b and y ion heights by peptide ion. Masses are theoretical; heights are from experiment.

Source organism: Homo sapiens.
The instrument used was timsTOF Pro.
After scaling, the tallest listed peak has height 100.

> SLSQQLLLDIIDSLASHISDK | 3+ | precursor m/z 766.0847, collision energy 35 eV
288.155   87 <b3>
349.172   81 <y3>
416.214   58 <b4>
435.738   97 <y8++>
649.851   84 <y12++>
657.357   69 <b6>
686.347   58 <y6>
757.384   100 <y7>
870.468   57 <y8>
957.500   69 <y9>
998.552   25 <b9>
1072.527   32 <y10>

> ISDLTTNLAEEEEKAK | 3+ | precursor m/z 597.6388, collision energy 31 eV
201.123   24 <b2>
218.150   33 <y2>
316.150   40 <b3>
346.245   21 <y3>
367.190   13 <y6++>
429.234   23 <b4>
467.230   44 <y8++>
475.287   18 <y4>
530.282   22 <b5>
580.793   36 <y10++>
604.330   45 <y5>
631.317   22 <y11++>
631.330   25 <b6>
681.841   33 <y12++>
733.373   54 <y6>
738.383   30 <y13++>
745.373   45 <b7>
787.383   19 <b14++>
795.896   100 <y14++>
822.902   25 <b15++>
839.413   46 <y15++>
858.457   14 <b8>
862.415   35 <y7>
929.494   25 <b9>
933.452   76 <y8>
1046.536   23 <y9>
1058.536   11 <b10>
1160.579   17 <y10>
1261.627   30 <y11>
1362.675   30 <y12>
1445.664   11 <b13>

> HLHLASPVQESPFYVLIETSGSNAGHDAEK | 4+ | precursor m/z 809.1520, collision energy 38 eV
276.155   100 <y2>
378.711   47 <b7++>
492.275   33 <b9++>
556.796   41 <b10++>
572.330   35 <b5>
587.260   97 <y12++>
599.278   46 <y5>
651.781   32 <y13++>
656.300   52 <y6>
659.362   49 <b6>
708.323   52 <y14++>
722.373   77 <b13++>
727.337   30 <y7>
803.904   44 <b14++>
814.400   33 <y16++>
841.380   19 <y8>
853.438   52 <b15++>
855.484   24 <b8>
895.931   45 <y17++>
966.523   22 <b17++>
969.466   70 <y18++>
983.542   35 <b9>
985.433   29 <y10>
1017.992   21 <y19++>
1061.508   46 <y20++>
1072.465   19 <y11>
1126.029   47 <y21++>
1173.513   34 <y12>
1190.059   37 <y22++>
1199.617   46 <b11>
1302.556   23 <y13>

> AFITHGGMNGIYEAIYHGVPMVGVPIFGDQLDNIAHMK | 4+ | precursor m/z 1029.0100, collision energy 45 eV
357.192   40 <y6++>
415.212   47 <y3>
621.301   58 <y11++>
627.325   80 <b6>
713.376   41 <y6>
799.903   73 <y14++>
815.387   14 <b8>
828.403   51 <y7>
849.438   55 <y15++>
941.487   16 <y8>
1016.491   62 <b19++>
1065.017   100 <b20++>
1069.546   51 <y9>
1119.574   46 <y21++>
1130.537   58 <b21++>
1188.104   34 <y22++>
1208.583   49 <b23++>
1241.594   62 <y11>
1258.117   35 <b24++>
1388.663   27 <y12>
1522.744   33 <b29++>
1598.800   40 <y14>